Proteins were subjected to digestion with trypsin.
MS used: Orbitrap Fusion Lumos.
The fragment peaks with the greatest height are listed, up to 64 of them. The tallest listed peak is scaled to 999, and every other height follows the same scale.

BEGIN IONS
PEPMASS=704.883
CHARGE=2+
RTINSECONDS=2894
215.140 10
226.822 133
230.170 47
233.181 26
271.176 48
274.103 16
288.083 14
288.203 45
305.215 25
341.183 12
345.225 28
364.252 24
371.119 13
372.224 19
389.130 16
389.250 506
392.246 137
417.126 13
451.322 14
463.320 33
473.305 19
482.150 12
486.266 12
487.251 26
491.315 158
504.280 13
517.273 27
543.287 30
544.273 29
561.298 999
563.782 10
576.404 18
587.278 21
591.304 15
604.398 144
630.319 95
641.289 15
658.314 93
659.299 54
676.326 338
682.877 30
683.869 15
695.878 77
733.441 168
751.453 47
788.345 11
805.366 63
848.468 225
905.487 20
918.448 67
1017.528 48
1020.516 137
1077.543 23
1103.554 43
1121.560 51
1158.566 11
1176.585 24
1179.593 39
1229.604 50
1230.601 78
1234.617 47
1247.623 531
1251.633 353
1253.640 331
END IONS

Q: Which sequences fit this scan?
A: (tmtpro)-SVIEN(deam)GDTIR [0.99]

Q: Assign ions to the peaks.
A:
- 215.140: internal-TI
- 271.176: y2-NH3
- 274.103: internal-GDT
- 288.083: internal-N(deam)GD
- 288.203: y2
- 305.215: intact tag
- 364.252: a1
- 372.224: y3-NH3
- 389.130: internal-N(deam)GDT
- 389.250: y3
- 392.246: b1
- 417.126: internal-EN(deam)GD
- 463.320: a2
- 473.305: b2-H2O
- 486.266: y4-H2O
- 487.251: y4-NH3
- 491.315: b2
- 504.280: y4
- 543.287: y5-H2O
- 544.273: y5-NH3
- 561.298: y5
- 576.404: a3
- 604.398: b3
- 658.314: y6-H2O
- 659.299: y6-NH3
- 676.326: y6
- 695.878: precursor-H2O(2+)
- 733.441: b4
- 788.345: y7-NH3
- 805.366: y7
- 848.468: b5
- 905.487: b6
- 918.448: y8
- 1017.528: y9
- 1020.516: b7
- 1103.554: b8-H2O
- 1121.560: b8

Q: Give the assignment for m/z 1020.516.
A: The peak at m/z 1020.516 is assigned to b7, which represents the first 7 residues (SVIENGD), charge 1+.